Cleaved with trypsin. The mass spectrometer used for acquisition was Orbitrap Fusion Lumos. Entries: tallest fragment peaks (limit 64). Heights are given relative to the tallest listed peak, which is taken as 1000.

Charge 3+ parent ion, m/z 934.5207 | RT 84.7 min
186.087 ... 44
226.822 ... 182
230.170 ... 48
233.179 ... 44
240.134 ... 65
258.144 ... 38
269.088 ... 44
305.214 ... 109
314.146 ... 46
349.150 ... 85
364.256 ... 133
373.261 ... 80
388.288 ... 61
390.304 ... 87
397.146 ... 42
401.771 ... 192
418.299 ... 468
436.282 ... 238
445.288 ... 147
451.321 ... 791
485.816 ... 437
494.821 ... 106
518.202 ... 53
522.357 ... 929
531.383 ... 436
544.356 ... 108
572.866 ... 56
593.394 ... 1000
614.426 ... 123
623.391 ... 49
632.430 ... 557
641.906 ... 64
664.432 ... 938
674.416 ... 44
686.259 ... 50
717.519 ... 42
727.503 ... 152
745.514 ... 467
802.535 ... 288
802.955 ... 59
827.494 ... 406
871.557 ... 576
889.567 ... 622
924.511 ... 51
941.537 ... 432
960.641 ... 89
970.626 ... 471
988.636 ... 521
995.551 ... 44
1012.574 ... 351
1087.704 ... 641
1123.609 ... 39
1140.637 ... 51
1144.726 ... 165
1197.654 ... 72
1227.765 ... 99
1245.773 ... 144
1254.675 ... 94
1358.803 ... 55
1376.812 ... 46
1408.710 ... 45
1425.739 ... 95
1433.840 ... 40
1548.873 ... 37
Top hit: (tmtpro)-IITIGSVVGTMGNGGQANYAAAK(tmtpro)
Confidence in the match: 99%
Lower-ranked matches: none close
Modified residues: a TMTpro tag on the N-terminus and a TMTpro tag on K23
Chemical formula: C110[13C]14H207N29[15N]4O37S
Monoisotopic mass: 2800.5402 Da
Share of listed intensity explained: 84%
Backbone bonds with an ion: 22 of 22
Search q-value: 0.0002
Neutral mass: 2800.540 Da
Fragment matches:
y(1) 451.321
y(2) 522.357
y(3) 593.394
y(4) 664.432
y(5) 827.494
y(6) 941.537
y(7) 1012.574
y(8) 1140.637
y(9) 1197.654
y(10) 1254.675
y(12) 1425.739
b(1) 418.299
b(2) 531.383
b(3) 632.430
b(4) 745.514
b(5) 802.535
b(6) 889.567
b(7) 988.636
b(8) 1087.704
b(9) 1144.726
b(10) 1245.773
b(11) 1376.812
b(12) 1433.840
y(6)-17 924.511
y(7)-17 995.551
y(8)-17 1123.609
y(12)-17 1408.710
b(3)-18 614.426
b(4)-18 727.503
b(6)-18 871.557
b(7)-18 970.626
b(10)-18 1227.765
b(11)-18 1358.803
a(1) 390.304
a(4) 717.519
a(7) 960.641
GQ internal 186.087
IGS-18 internal 240.134
IGS internal 258.144
QAN internal 314.146
ANY internal 349.150
intact tag 305.214